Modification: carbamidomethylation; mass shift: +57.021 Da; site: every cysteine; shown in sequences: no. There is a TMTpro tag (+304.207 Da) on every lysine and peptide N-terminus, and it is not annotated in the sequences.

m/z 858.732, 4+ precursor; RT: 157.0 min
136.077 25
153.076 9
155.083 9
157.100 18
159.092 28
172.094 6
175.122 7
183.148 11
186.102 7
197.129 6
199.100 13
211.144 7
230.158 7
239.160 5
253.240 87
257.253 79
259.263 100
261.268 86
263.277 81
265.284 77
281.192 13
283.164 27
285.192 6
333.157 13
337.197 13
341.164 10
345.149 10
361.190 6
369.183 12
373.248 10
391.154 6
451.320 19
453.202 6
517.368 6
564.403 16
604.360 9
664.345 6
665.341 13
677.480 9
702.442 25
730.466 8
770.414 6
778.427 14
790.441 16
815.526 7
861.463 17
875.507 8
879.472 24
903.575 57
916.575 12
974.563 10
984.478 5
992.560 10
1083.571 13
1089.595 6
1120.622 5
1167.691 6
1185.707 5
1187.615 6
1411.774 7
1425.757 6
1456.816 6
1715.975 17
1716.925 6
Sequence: DGSTLTLQTPSSPILCTQPAGVPEILK, 0.90
Elemental formula: C139[13C]14H257N33[15N]4O48S | Matched intensity: 16% | Bonds covered: 9 of 26 | Order not fixed by the main ion series: D1-T4, T9-V22, P23-E24
Assigned peaks: y1 (451.320); y2 (564.403); b4 (665.341); y3 (677.480); b5 (778.427); b6-H2O (861.463); b6 (879.472); y5 (903.575); b7 (992.560); b8 (1120.622)

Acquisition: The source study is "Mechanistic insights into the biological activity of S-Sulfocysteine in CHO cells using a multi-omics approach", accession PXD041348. The sample was prepared from Cricetulus griseus. Experimental condition: run type: fraction series; strain: CHO-K1 GS; material: cells; extract: tryptic peptides, high pH reversed-phase fraction; fraction: fraction 3. Peptides were produced with trypsin as the protease. The peptides were measured on timsTOF Pro.